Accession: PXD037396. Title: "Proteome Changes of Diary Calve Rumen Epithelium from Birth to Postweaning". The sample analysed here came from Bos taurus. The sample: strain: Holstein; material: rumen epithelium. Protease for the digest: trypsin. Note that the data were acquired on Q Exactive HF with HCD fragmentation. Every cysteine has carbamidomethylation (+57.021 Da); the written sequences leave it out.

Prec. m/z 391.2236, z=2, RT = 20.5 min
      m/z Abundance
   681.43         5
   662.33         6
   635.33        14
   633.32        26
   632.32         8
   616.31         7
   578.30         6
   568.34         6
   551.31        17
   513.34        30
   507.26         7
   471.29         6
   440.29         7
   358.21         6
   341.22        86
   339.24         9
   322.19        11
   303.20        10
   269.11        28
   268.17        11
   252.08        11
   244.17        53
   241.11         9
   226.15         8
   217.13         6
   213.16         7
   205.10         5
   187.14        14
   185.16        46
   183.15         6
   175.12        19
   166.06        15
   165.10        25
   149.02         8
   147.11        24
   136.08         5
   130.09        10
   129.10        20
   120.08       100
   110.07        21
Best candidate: MHPLGVK
Posterior probability: 80%
Alternatives: something else 20%
Peak labels:
immonium H	110.07
y1-H2O	129.10
y1-NH3	130.09
y1	147.11
a2	241.11
internal-PLG	268.17
b2	269.11
y3	303.20
y5	513.34